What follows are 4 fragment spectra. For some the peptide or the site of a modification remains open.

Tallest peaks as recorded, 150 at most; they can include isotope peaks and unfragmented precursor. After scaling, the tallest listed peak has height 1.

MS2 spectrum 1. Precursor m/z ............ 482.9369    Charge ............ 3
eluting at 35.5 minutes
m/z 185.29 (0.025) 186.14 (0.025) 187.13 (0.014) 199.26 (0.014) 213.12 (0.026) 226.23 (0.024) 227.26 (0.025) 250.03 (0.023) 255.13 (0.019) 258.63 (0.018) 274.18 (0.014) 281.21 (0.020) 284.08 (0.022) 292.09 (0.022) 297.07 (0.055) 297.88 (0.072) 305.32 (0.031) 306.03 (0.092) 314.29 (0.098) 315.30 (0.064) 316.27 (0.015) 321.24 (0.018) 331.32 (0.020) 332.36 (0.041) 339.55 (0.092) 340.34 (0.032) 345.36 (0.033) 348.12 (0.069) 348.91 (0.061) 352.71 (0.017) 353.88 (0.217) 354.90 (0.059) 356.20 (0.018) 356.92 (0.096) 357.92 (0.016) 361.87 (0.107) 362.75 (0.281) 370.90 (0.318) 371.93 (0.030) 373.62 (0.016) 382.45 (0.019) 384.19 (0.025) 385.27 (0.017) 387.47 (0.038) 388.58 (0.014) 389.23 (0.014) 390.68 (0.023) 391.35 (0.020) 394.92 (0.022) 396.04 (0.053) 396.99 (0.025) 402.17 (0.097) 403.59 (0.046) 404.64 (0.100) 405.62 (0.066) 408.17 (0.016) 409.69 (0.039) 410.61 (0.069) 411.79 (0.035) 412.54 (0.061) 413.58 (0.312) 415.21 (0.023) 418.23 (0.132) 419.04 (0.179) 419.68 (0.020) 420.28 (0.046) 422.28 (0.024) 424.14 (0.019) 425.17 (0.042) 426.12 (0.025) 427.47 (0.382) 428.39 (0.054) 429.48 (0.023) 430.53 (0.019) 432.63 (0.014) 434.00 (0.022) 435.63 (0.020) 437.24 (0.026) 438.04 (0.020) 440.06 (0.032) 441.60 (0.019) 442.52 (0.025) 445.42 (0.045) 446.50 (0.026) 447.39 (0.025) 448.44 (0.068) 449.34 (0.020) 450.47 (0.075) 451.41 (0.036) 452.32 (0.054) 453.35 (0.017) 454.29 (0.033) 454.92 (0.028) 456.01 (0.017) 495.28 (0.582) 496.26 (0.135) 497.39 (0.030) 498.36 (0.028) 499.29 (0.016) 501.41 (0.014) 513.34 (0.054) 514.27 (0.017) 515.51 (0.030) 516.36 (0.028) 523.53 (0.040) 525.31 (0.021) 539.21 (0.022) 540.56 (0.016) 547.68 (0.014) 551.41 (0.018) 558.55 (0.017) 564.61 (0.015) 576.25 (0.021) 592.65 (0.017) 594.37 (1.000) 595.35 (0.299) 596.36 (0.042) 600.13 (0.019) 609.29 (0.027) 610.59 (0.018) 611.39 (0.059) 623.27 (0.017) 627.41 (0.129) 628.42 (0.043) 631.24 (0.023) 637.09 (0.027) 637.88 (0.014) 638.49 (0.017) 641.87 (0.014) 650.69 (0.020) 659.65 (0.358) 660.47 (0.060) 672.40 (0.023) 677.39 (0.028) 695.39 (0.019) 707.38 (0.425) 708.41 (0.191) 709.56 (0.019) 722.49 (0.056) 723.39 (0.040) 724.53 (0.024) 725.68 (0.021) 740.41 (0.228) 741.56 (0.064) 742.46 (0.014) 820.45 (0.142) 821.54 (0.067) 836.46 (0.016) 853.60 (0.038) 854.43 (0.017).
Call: Q(+0.98)GKSPQLLVYNAK
How sure: low
Lower-ranked matches: QGKSPQ(+0.98)LLVYNAK (very low)
The fragments leave the site open.
Peak annotations, taking the likeliest candidate: 314.29 b6++, 361.87 b7-H2O++, 370.90 b7++, 402.17 b4, 418.23 b8-H2O++, 427.47 b8++, 495.28 y4, 496.26 y4 iso1, 594.37 y5, 595.35 y5 iso1, 627.41 b6, 628.42 b6 iso1, 659.65 y12++, 707.38 y6, 708.41 y6 iso1, 740.41 b7, 741.56 b7 iso1, 820.45 y7, 821.54 y7 iso1

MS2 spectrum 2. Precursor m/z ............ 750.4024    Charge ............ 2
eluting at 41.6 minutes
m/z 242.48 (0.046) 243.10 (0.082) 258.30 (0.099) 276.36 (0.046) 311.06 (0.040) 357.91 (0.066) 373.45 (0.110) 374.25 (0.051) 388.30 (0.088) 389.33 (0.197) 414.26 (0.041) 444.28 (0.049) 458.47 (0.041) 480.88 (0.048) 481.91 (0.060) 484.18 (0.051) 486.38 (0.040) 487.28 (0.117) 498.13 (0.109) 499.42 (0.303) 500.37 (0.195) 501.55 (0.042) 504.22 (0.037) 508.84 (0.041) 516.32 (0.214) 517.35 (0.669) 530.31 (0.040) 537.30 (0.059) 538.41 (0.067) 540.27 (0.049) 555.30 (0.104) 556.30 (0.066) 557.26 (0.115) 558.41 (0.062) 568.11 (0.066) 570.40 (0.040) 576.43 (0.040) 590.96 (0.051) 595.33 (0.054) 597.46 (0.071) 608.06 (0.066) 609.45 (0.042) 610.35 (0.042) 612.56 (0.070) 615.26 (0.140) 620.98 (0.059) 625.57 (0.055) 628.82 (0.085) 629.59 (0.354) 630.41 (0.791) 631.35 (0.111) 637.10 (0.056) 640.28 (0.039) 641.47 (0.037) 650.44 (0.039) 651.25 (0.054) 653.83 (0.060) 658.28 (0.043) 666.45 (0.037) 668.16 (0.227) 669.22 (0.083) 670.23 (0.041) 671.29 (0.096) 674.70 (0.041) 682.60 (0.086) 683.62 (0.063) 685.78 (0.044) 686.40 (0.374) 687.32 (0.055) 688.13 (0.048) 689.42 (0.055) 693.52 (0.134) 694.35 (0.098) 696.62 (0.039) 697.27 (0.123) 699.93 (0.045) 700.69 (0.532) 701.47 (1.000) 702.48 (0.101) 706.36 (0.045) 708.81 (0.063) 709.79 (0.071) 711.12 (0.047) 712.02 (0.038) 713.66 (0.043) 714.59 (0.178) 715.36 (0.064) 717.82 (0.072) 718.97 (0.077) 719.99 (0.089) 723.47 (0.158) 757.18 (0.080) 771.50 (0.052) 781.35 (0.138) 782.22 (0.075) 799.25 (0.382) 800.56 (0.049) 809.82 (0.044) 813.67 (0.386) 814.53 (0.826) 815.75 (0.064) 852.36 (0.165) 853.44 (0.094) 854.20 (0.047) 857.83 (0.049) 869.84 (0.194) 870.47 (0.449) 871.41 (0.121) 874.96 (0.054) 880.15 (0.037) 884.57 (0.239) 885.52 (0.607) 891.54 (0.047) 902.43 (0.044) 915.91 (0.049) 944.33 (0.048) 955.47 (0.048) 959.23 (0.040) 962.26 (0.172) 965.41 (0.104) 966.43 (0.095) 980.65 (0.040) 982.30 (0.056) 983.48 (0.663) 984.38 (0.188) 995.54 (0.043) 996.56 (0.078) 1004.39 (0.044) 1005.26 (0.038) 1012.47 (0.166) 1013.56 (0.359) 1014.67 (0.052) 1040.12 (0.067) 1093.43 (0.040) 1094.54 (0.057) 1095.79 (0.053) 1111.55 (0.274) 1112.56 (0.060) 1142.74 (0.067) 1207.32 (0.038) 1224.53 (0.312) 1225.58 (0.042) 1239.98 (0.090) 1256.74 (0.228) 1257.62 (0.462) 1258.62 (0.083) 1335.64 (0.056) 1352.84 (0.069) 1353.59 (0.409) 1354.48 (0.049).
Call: IEDEQALALQLQ(+0.98)K
How sure: high
Modified residues: deamidation on Q12 | Precursor error: +1.6 ppm | Share of listed intensity explained: 55% | Bond coverage: 11 of 12 | Protein's organism: Mus musculus
Peak annotations: 243.10 b2, 389.33 y3, 487.28 b4, 499.42 y4-H2O, 517.35 y4, 615.26 b5, 629.59 y11++, 630.41 y5, 631.35 y5 iso1, 668.16 b6-H2O, 686.40 b6, 687.32 b6 iso1, 701.47 y6, 702.48 y6 iso1, 781.35 b7-H2O, 799.25 b7, 814.53 y7, 852.36 b8-H2O, 853.44 b8-H2O iso1, 870.47 b8, 871.41 b8 iso1, 885.52 y8, 965.41 b9-H2O, 983.48 b9, 984.38 b9 iso1, 1013.56 y9, 1014.67 y9 iso1, 1094.54 b10-NH3, 1111.55 b10, 1112.56 b10 iso1, 1142.74 y10, 1224.53 b11, 1225.58 b11 iso1, 1257.62 y11, 1258.62 y11 iso1, 1335.64 b12-H2O, 1353.59 b12, 1354.48 b12 iso1

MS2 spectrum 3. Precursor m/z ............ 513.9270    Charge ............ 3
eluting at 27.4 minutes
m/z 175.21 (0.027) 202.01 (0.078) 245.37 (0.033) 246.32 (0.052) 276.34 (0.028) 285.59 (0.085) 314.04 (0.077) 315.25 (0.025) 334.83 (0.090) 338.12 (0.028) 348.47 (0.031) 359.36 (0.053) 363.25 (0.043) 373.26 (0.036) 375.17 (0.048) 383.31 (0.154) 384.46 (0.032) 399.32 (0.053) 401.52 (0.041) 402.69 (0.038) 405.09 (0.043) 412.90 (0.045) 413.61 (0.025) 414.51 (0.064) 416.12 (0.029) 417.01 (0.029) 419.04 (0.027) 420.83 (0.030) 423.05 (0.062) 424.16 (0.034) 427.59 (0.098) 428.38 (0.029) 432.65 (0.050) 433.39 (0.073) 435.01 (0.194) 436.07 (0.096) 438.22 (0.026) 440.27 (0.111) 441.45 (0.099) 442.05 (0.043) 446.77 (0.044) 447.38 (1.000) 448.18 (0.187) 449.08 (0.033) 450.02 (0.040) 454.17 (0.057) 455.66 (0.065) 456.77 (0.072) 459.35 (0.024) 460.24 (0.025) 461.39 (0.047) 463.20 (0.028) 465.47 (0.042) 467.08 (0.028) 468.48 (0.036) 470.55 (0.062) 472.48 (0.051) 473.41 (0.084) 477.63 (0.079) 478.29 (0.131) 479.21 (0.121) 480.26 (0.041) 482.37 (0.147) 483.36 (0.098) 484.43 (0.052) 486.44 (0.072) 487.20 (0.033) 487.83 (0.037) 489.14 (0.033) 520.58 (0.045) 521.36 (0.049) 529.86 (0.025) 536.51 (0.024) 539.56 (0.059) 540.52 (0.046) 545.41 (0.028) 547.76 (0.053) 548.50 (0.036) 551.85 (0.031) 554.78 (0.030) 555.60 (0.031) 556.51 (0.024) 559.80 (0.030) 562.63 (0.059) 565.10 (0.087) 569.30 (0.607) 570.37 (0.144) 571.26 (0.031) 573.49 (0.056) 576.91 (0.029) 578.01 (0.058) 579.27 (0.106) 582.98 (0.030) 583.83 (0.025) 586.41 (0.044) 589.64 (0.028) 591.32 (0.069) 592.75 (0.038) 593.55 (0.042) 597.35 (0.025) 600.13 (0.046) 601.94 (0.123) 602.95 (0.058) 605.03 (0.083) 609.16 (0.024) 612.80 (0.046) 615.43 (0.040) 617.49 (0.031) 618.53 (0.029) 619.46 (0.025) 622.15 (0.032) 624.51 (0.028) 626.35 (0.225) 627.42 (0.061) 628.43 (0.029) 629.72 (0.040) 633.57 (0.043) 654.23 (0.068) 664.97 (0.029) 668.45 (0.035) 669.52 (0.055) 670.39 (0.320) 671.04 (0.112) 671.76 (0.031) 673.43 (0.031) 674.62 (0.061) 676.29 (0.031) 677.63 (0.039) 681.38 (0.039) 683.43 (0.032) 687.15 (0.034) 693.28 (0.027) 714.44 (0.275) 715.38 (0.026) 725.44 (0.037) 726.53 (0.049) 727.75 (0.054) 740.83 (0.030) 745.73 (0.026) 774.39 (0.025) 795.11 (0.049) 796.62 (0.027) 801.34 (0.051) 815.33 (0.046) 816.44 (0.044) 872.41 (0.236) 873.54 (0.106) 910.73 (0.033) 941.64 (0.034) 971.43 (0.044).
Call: TVH(+57.02)YEGGAVSVHAR
How sure: low
Lower-ranked matches: TVHYE(+57.02)GGAVSVHAR (very low); (+57.02)-TVHYEGGAVSVHAR (very low)
The fragments leave the site open.
Peak annotations, taking the likeliest candidate: 175.21 y1, 285.59 y9+++ or y5++, 334.83 y6++, 383.31 y3, 384.46 y3 iso1, 427.59 y9++ or b8-H2O++, 447.38 y12+++, 482.37 y4, 569.30 y5, 570.37 y5 iso1, 579.27 b11++, 668.45 y6, 670.39 y12++, 872.41 b8, 873.54 b8 iso1

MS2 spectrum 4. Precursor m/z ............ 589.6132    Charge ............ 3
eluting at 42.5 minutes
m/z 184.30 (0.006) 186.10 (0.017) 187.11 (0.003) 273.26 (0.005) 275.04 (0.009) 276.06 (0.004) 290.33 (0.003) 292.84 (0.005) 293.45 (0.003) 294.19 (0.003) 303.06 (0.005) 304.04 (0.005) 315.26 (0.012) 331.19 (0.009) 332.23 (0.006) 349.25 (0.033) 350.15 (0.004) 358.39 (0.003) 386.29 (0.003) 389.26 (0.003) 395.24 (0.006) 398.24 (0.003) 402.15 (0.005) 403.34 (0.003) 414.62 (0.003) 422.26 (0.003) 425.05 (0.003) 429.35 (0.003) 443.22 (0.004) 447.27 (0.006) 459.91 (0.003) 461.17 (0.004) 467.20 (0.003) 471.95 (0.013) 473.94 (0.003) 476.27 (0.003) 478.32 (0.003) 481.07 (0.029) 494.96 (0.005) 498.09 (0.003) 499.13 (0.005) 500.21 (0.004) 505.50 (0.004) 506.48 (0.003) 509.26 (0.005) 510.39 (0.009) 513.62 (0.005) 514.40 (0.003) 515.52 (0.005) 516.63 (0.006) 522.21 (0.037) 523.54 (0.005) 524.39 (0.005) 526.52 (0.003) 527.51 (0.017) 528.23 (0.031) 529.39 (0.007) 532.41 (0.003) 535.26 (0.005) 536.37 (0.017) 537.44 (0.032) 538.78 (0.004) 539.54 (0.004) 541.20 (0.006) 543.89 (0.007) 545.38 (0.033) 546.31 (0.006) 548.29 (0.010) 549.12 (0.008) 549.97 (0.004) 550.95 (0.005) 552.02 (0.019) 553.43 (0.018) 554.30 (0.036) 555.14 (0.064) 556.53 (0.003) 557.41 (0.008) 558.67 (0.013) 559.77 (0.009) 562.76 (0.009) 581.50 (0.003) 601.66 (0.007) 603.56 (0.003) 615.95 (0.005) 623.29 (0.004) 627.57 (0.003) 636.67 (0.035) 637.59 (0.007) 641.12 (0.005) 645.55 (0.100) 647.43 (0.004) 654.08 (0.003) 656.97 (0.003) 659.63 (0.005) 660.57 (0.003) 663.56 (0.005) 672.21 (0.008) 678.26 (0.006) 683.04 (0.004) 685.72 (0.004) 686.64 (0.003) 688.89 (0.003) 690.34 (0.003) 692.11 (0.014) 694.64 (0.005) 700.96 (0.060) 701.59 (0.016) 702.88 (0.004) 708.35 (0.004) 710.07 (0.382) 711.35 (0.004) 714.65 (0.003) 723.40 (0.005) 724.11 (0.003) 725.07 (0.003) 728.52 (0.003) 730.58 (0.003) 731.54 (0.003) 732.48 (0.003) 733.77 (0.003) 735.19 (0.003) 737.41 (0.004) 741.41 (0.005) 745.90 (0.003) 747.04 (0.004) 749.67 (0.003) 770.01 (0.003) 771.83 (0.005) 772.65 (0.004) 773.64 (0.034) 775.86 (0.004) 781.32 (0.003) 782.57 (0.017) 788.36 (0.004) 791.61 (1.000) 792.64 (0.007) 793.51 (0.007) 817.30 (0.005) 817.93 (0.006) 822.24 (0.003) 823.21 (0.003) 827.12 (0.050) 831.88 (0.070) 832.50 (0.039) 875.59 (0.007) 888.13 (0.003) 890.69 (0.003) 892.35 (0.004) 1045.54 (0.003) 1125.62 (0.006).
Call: NAYEESLEH(+57.02)LETFK
How sure: low
Lower-ranked matches: NAYEESLEHLE(+57.02)TFK (very low)
The fragments leave the site open.
Peak annotations, taking the likeliest candidate: 349.25 b3, 350.15 b3 iso1, 481.07 y7++, 537.44 y8++, 645.55 y10++, 700.96 y11-H2O++, 710.07 y11++, 791.61 y12++, 827.12 y13++

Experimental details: Sample: Mus musculus. Recorded for this sample: material: heart ventricle lysate; treatment: anti-RyR2 antibody. The peptides come from proteins digested with trypsin. Instrument: LTQ Orbitrap Discovery; fragmentation: CID. The fragment scans are low resolution (about ±0.5 m/z).